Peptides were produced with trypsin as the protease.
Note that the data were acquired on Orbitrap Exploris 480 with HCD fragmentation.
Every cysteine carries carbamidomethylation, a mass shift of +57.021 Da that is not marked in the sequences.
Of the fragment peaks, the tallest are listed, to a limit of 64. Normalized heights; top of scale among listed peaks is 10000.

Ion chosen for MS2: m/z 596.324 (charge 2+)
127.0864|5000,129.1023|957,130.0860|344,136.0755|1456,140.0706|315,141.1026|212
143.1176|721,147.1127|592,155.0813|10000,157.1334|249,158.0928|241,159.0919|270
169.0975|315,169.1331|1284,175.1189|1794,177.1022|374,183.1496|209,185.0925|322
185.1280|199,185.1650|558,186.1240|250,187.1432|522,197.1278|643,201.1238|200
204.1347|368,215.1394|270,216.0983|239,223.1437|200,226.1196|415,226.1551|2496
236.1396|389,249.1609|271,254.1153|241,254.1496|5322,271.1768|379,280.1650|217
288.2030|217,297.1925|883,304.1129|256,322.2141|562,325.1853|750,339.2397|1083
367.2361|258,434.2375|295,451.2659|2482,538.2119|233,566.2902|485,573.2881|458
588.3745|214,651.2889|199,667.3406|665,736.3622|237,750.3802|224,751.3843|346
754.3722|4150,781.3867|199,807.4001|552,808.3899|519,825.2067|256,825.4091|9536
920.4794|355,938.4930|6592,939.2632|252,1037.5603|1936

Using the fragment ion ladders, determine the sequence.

The neutral mass calculated from the precursor m/z 596.324 and charge 2+ is 1190.633 Da.

Start at 19.018 (water plus a proton) and follow the y series from the C-terminus:
y1 175.1189: +156.1011 = R
y2 288.2030: +113.0841 = L/I
y3 451.2659: +163.0629 = Y
y4 566.2902: +115.0243 = D
y5 667.3406: +101.0504 = T
y6 754.3722: +87.0316 = S
y7 825.4091: +71.0369 = A
y8 938.4930: +113.0839 = L/I
y9 1037.5603: +99.0673 = V
Gap from the last y ion to MH+: 154.08 = a mass that would fit G + P

The b series is read from the N-terminus and starts from a proton (1.007):
b2 155.0813: +154.0740 = a mass that would fit G + P
b3 254.1496: +99.0683 = V
b4 367.2361: +113.0865 = L/I

Sequence with mass gaps: (154.0740 Da)VLASTDYLR. Any L could be I.

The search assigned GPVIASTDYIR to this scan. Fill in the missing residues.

Gap 154.0740 -> GP (154.074)
Calculated mass 1190.630 Da; observed 1190.633 Da.

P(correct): 99%
Identified fragments:
127.0864 a2
136.0755 Imm-Y
155.0813 b2
157.1334 internal IA-CO
158.0928 y1-NH3
169.1331 internal PV-CO
175.1189 y1
185.1280 internal IA
197.1278 internal PV
226.1551 a3
236.1396 b3-H2O
254.1496 b3
271.1768 y2-NH3
288.2030 y2
304.1129 internal STD
339.2397 a4
367.2361 b4
434.2375 y3-NH3
451.2659 y3
566.2902 y4
667.3406 y5
736.3622 y6-H2O
754.3722 y6
807.4001 y7-H2O
808.3899 y7-NH3
825.4091 y7
920.4794 y8-H2O
938.4930 y8
1037.5603 y9